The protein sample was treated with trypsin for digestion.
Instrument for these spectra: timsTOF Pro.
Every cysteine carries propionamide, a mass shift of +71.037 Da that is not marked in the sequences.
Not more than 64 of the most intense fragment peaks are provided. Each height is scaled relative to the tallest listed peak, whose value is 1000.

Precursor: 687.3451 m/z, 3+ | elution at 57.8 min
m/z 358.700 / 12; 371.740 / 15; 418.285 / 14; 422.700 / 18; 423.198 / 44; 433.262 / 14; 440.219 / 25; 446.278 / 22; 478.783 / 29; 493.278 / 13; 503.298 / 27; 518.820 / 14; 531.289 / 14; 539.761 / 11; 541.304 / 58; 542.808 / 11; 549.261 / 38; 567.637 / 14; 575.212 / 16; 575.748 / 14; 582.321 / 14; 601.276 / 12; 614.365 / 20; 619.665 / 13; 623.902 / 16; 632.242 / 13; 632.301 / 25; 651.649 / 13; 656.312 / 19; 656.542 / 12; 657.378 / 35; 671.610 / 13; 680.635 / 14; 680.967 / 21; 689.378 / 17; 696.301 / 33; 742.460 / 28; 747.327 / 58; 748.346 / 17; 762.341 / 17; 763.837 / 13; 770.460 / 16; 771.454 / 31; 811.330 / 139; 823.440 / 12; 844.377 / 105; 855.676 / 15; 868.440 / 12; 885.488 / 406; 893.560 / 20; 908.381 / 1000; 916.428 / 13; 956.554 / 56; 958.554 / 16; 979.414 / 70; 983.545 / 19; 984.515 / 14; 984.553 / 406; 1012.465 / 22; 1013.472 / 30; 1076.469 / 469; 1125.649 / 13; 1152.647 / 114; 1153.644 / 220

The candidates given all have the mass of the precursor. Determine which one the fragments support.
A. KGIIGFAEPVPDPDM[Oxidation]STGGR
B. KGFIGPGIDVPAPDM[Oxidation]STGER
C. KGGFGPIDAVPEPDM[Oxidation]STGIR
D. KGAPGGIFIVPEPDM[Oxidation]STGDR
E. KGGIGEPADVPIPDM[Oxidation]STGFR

Candidate B. For the b and y ions, the match counts are 0 for A, 14 for B, 2 for C, 0 for D and 0 for E.

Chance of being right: 99%
Peak labels: 549.261 is y5, 696.301 is y6, 811.330 is y7, 908.381 is y8, 979.414 is y9, 1076.469 is y10, 446.278 is b4, 503.298 is b5, 657.378 is b7, 770.460 is b8, 885.488 is b9, 984.553 is b10, 541.304 is b11(2+), 1152.647 is b12, 632.301 is y6-CH4SO, 747.327 is y7-CH4SO, 844.377 is y8-CH4SO, 418.285 is a4, 742.460 is a8, 956.554 is a10